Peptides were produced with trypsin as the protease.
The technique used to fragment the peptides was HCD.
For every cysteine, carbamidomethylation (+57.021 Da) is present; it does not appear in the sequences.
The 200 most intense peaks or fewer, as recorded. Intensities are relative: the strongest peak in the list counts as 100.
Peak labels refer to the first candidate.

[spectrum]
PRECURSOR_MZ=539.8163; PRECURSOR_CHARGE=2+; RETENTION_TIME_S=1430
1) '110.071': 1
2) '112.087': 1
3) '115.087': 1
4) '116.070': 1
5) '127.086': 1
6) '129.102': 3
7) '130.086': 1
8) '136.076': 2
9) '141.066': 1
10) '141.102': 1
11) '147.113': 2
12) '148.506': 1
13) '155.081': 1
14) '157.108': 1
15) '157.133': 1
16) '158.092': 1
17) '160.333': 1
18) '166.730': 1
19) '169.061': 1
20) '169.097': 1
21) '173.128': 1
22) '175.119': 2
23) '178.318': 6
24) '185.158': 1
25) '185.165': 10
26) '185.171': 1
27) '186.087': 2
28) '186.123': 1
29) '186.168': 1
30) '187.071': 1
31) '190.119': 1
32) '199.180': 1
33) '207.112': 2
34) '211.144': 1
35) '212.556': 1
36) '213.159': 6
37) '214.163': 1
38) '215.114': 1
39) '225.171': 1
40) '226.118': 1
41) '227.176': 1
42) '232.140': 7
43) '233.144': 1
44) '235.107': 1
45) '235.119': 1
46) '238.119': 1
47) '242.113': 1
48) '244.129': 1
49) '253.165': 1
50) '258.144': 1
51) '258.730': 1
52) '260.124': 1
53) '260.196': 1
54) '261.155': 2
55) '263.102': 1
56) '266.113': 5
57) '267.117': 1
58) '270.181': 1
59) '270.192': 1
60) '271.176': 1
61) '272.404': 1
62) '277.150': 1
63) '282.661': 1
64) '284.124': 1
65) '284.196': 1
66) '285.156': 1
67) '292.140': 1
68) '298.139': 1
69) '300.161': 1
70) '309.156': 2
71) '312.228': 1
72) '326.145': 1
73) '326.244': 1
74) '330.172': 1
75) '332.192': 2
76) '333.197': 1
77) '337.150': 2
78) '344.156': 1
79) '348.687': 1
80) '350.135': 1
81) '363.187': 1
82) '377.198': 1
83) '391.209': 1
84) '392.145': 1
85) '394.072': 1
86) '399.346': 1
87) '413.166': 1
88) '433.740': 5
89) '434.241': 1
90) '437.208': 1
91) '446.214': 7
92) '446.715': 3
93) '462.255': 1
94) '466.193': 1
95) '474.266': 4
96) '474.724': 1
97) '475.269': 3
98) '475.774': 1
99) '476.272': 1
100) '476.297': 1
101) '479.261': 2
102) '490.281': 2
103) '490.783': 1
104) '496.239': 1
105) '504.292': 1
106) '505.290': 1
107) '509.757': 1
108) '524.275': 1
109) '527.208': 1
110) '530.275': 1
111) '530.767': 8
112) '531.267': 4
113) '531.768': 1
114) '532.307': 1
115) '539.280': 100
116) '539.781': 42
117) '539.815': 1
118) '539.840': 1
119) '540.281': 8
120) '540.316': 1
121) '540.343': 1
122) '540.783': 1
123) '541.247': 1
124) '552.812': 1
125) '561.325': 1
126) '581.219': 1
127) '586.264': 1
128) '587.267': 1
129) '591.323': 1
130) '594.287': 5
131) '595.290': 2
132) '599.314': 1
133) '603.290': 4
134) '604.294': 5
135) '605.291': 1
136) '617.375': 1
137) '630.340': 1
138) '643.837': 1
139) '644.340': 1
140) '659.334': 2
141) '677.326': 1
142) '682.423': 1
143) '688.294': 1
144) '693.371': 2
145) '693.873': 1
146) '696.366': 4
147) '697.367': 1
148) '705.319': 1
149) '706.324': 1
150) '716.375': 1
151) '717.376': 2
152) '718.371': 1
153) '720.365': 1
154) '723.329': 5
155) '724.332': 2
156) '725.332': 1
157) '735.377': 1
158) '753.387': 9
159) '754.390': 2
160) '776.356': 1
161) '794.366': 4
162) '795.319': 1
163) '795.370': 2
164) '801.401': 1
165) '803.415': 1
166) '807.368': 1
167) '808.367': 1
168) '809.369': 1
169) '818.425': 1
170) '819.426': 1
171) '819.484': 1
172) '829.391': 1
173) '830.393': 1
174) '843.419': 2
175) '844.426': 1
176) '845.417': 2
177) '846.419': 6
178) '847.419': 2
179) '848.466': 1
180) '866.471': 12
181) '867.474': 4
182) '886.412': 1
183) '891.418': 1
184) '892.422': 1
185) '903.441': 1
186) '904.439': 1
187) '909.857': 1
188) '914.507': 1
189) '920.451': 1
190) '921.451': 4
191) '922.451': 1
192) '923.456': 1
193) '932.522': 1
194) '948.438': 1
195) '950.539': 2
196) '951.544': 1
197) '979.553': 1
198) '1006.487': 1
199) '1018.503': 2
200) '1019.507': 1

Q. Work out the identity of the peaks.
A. y1 +K 147.113, y3 +SE 363.187, y4 +V 462.255, y5 +H 599.314, y5^2 300.161, y6 +P 696.366, y6^2 348.687, y7 +G 753.387, y7^2 377.198, y8 +L 866.471, y8^2 433.740, y9 +L 979.553, y9^2 490.281, b2 +VL 213.159, b3 +L 326.244, b6 +GPH 617.375, b9 +VSE 932.522, y1-H2O 129.102, y1-NH3 130.086, y2-H2O 258.144, y7-H2O 735.377, y8-H2O 848.466, b9-H2O 914.507, a2 185.165, p^2 539.815, internal LLG 284.196, internal GPH 292.140, internal GPHV 391.209, Imm-H 110.071, b2 iso1 214.163, y8^2 iso1 434.241, y9^2 iso1 490.783, p^2 iso1 540.316, y6 iso1 697.367, y7 iso1 754.390, y8 iso1 867.474

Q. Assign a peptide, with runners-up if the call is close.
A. VLLGPHVSEK - 99%
Apparently also in the isolation window: EGPAEDFANK (2+, m/z 539.25): b2 187.071, y2 261.155, b3 284.124, y3 332.192, y4 479.261, y5 594.287, y6 723.329, y7 794.366, y8 891.418, y9 948.438